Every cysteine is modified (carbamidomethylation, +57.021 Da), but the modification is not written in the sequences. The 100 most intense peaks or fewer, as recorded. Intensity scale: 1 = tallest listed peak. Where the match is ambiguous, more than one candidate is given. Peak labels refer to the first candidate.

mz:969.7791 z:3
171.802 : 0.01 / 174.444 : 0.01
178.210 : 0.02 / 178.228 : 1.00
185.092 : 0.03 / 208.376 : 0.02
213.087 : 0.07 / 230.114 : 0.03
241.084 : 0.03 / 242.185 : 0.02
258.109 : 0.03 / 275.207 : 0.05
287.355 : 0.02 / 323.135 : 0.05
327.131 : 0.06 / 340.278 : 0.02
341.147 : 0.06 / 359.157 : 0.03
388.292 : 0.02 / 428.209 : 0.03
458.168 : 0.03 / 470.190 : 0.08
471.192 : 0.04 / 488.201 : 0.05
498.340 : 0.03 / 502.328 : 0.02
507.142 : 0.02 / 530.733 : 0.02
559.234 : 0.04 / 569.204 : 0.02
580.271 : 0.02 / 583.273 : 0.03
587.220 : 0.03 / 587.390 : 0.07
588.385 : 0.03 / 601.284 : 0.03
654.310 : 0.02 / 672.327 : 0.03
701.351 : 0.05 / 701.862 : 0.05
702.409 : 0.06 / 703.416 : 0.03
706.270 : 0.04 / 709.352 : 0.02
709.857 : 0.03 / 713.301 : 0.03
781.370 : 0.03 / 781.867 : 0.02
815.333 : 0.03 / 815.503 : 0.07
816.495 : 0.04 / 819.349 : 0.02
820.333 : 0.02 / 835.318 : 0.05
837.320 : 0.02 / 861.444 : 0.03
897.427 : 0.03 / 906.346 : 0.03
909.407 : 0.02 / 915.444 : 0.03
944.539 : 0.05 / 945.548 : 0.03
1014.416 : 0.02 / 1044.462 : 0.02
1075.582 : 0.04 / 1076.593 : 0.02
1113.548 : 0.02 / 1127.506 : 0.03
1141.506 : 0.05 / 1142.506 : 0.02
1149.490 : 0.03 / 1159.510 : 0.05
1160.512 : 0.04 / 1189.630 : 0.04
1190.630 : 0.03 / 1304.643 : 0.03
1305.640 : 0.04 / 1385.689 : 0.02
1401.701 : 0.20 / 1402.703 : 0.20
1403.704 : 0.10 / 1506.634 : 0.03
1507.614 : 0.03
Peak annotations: 275.207 = y2; 388.292 = y3; 587.390 = y5; 702.409 = y6; 815.503 = y7; 944.539 = y8; 1075.582 = y9; 1189.630 = y10; 1304.643 = y11; 1401.701 = y12; 701.351 = y12++; 359.157 = b3; 488.201 = b4; 601.284 = b5; 672.327 = b6; 915.444 = b8; 1159.510 = b10; 580.271 = b10++; 1506.634 = b13; 498.340 = y4-H2O; 213.087 = b2-H2O; 341.147 = b3-H2O; 470.190 = b4-H2O; 583.273 = b5-H2O; 654.310 = b6-H2O; 897.427 = b8-H2O; 1141.506 = b10-H2O; 327.131 = PDN internal; 458.168 = PDNM internal; 507.142 = DEDM[Oxidation] internal; 471.192 = b4-H2O isotope; 703.416 = y6 isotope; 945.548 = y8 isotope; 1076.593 = y9 isotope; 1142.506 = b10-H2O isotope; 1160.512 = b10 isotope; 1190.630 = y10 isotope; 1305.640 = y11 isotope; 1402.703 = y12 isotope; 1403.704 = y12 2nd isotope
Best match: ETQELAKDEDM[Oxidation]AEPDNMEIDAQIKK
Est. probability: 0.99
PTMs: oxidation on M11
Precursor error: -0.2 ppm
Intensity explained: 48%

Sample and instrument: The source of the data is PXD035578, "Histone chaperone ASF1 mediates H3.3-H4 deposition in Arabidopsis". Material from Arabidopsis thaliana was analysed. Co-immunoprecipitation of epitope-tagged ASF1 from young inflorescences; urea digestion with Lys-C and trypsin; C18 desalting; 140 min nano-LC gradient on an in-house ReproSil C18 column; Orbitrap Fusion/Lumos MS/MS. Experimental condition: strain: Col-0; method: IP-MS, 140 min gradient, Orbitrap. Protein digestion was performed with trypsin. Fragmented using HCD.